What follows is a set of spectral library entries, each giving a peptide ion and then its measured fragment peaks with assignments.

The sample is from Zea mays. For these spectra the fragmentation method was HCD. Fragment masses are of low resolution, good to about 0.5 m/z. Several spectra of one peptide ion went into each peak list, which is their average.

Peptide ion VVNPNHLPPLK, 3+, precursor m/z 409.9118
129.53[287]
130.35[167]
147.17[357] [y1]
169.16[69]
171.17[612] [a2]
183.24[85]
185.21[124]
195.14[141]
199.20[136] [b2]
211.21[80]
212.20[132]
229.20[62]
251.20[64]
252.17[64]
260.25[75] [y2]
280.20[87]
308.25[97]
326.29[196]
332.21[68]
337.30[106]
349.24[130]
357.32[220] [y3]
365.22[68]
393.27[134] [b4-NH3]
436.36[110] [b8++ or y4-H2O]
445.31[82]
446.29[111]
449.73[68]
454.36[999] [y4]
455.33[160] [y4 iso1]
458.45[156] [y8++]
462.33[128]
463.29[101]
548.40[61]
559.35[189]
567.48[98] [y5]
576.39[148]
671.43[62]
704.54[84] [y6]
915.65[67] [y8]
Estimated confidence: very strong